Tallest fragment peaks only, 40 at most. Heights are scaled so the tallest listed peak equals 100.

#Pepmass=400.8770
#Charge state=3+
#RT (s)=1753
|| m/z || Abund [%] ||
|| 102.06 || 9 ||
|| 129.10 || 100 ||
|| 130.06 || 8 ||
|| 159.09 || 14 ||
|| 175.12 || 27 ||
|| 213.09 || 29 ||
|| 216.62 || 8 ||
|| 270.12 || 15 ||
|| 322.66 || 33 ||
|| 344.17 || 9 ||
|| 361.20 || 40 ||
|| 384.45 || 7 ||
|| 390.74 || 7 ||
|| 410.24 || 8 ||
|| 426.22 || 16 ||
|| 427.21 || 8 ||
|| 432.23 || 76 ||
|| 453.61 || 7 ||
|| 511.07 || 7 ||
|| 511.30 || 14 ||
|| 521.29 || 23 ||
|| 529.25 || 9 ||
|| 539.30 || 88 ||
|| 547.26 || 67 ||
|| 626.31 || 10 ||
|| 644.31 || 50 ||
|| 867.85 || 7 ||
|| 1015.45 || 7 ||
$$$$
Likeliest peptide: EWKLPDAWR, 99%
Monoisotopic mass: 1199.6087 Da | Precursor error: +0.4 ppm | Intensity explained: 69% | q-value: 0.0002 | Protein match: Nitroreductase (CPZ25_017630, A0A4P9CBU8) | Location: 161-169 | Protein's organism: Eubacterium maltosivorans | Precursor neutral mass: 1199.609 Da | Order taken from the database: E1-L4
What each peak is: {"102.06": "a1", "159.09": "immonium W", "175.12": "y1", "213.09": "internal PD", "216.62": "y3++", "322.66": "y5++", "344.17": "y2-NH3", "361.20": "y2", "426.22": "b3-H2O", "432.23": "y3", "529.25": "y4-H2O", "539.30": "b4-H2O", "547.26": "y4", "626.31": "y5-H2O", "644.31": "y5"}

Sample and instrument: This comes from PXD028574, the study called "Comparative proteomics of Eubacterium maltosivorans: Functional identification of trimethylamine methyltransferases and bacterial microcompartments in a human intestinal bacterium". This one is from Eubacterium maltosivorans. Experimental condition: material: cells; medium: basal medium with 2.5 g/L peptone and 2.5 g/L yeast extract; time: late exponential phase. The protease here was trypsin. Spectra from Orbitrap Exploris 480, fragmentation method HCD.